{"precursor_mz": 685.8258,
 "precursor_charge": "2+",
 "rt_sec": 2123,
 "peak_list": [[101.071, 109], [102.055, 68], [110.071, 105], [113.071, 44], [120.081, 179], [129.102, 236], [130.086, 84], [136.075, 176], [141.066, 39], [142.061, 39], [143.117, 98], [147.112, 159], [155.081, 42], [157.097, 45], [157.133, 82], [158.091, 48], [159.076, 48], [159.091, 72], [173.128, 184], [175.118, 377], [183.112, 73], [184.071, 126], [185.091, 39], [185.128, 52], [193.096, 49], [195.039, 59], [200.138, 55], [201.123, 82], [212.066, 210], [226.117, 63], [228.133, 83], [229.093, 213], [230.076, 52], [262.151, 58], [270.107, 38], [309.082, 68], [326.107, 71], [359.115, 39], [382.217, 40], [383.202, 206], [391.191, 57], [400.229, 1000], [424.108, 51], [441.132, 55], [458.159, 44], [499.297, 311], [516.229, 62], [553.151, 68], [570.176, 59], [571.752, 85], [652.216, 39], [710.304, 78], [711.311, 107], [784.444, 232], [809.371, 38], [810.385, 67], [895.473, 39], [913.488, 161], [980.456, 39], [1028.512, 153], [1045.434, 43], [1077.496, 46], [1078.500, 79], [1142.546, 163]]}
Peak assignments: imm(Q) = 101.07; imm(E) = 102.06; y1-NH3 = 158.09; imm(W) = 159.09; y1 = 175.12; b2-NH3 = 212.07; internal PQ = 226.12; b2 = 229.09; internal ND = 230.08; b3-NH3 = 326.11; y3-H2O = 382.22; y3-NH3 = 383.20; y3 = 400.23; b4-NH3 = 441.13; b4 = 458.16; y4 = 499.30; b5-NH3 = 570.18; y6 = 784.44; y7-H2O = 895.47; y7 = 913.49; y8 = 1028.51; y9 = 1142.55
Proposed peptides: {"NNNDEVWVPQR": "very high, 99%"}
Mods: none
Chemical formula: C58H87N19O20
Cleavages seen: 7 of 10
Species: Phaeodactylum tricornutum
Measured neutral mass: 1369.637 Da

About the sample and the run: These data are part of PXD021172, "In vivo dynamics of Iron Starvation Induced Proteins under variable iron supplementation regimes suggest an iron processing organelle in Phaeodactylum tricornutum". This one is from Phaeodactylum tricornutum. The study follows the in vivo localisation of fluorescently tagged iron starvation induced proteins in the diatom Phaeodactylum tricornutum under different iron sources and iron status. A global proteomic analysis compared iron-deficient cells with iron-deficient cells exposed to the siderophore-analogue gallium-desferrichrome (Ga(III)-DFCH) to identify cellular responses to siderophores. Conditions of this sample: material: cells. Proteolysis: trypsin. Instrument used: Q Exactive Plus.